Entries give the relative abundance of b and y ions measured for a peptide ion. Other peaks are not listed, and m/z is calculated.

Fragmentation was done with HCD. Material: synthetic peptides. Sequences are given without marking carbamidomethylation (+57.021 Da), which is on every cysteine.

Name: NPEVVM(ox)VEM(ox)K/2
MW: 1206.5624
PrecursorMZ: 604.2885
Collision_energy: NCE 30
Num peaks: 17
147.1128 130 y1
212.1030 609 b2
294.1482 390 y2
335.1509 10 y5++
341.1456 519 b3
384.6852 100 y6++
423.1908 360 y3
440.2140 240 b4
522.2592 360 y4
539.2824 70 b5
547.2670 999 y9++
669.2946 649 y5
686.3178 50 b6
768.3630 869 y6
785.3862 50 b7
867.4315 629 y7
996.4741 260 y8

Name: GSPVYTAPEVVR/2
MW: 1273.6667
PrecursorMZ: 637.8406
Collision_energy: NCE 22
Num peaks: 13
242.1135 30 b3
341.1819 120 b4
504.2453 130 b5
565.8138 999 y10++
599.3511 220 y5
605.2930 50 b6
609.3299 10 y11++
670.3882 140 y6
676.3301 50 b7
771.4359 270 y7
934.4993 300 y8
1033.5676 30 y9
1130.6205 10 y10

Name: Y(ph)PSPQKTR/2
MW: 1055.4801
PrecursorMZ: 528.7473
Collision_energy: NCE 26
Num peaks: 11
175.1190 100 y1
276.1666 140 y2
315.1901 100 y5++
341.0897 270 b2
358.7061 999 y6++
404.2616 70 y3
407.2325 410 y7++
428.1217 340 b3
629.3729 769 y5
716.4050 340 y6
781.3280 90 b6

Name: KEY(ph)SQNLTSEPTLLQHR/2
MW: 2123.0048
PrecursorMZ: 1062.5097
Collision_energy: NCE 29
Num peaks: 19
175.1190 260 y1
312.1779 230 y2
440.2365 290 y3
501.1745 150 b3
553.3205 240 y4
588.2065 50 b4
666.4045 90 y5
716.2651 60 b5
830.3080 60 b6
864.5050 999 y7
933.9409 80 y15++
943.3921 300 b7
993.5476 190 y8
1080.5796 380 y9
1181.6273 529 y10
1260.5144 340 b10
1294.7114 200 y11
1408.7543 230 y12
1623.8448 60 y14

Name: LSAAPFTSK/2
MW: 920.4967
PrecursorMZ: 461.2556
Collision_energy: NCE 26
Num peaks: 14
147.1128 50 y1
201.1234 490 b2
234.1448 30 y2
272.1605 140 b3
290.1605 120 y5++
325.6790 30 y6++
335.1925 100 y3
343.1976 80 b4
404.7136 30 y8++
482.2609 30 y4
579.3137 909 y5
650.3508 350 y6
721.3879 999 y7
808.4199 879 y8

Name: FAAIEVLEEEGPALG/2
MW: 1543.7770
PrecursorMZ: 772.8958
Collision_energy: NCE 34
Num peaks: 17
189.1234 709 y2
219.1128 739 b2
260.1605 30 y3
290.1499 999 b3
357.2133 460 y4
403.2340 280 b4
414.2347 230 y5
532.2766 509 b5
543.2773 60 y6
631.3450 789 b6
672.3199 70 y7
744.4291 340 b7
873.4716 240 b8
914.4465 40 y9
1002.5142 150 b9
1131.5569 80 b10
1188.5782 230 b11

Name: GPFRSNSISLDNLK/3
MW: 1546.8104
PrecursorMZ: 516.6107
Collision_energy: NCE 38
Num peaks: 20
147.1128 210 y1
155.0815 100 b2
260.1969 190 y2
302.1499 30 b3
330.1666 20 b6++
373.6826 90 b7++
374.2398 270 y3
458.2510 110 b4
489.2667 400 y4
545.2831 70 b5
602.3508 190 y5
623.8411 20 y11++
659.3260 180 b6
689.3828 999 y6
697.3754 60 y12++
746.3580 569 b7
802.4669 50 y7
859.4421 30 b8
889.4989 20 y8
946.4741 20 b9

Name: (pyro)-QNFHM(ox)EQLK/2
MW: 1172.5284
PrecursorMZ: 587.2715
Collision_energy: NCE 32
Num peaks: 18
147.1128 999 y1
226.0822 60 b2
260.1969 559 y2
373.1506 30 b3
388.2554 130 y3
393.6474 140 b6++
401.1998 380 y6++
457.6767 50 b7++
474.7340 140 y7++
510.2096 549 b4
514.2188 40 b8++
517.2980 180 y4
657.2449 220 b5
664.3334 260 y5
786.2875 370 b6
801.3923 130 y6
914.3461 649 b7
1027.4302 210 b8

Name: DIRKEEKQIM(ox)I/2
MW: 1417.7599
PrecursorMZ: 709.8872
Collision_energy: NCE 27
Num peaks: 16
132.1019 50 y1
279.1373 300 y2
392.2214 150 y3
513.3143 50 b4
514.2802 100 b8++
520.2800 50 y4
570.8222 500 b9++
595.8317 100 y9++
642.3569 100 b5
644.3399 649 b10++
648.3749 50 y5
652.3738 999 y10++
771.3995 100 b6
899.4945 150 b7
1027.5531 150 b8
1140.6372 150 b9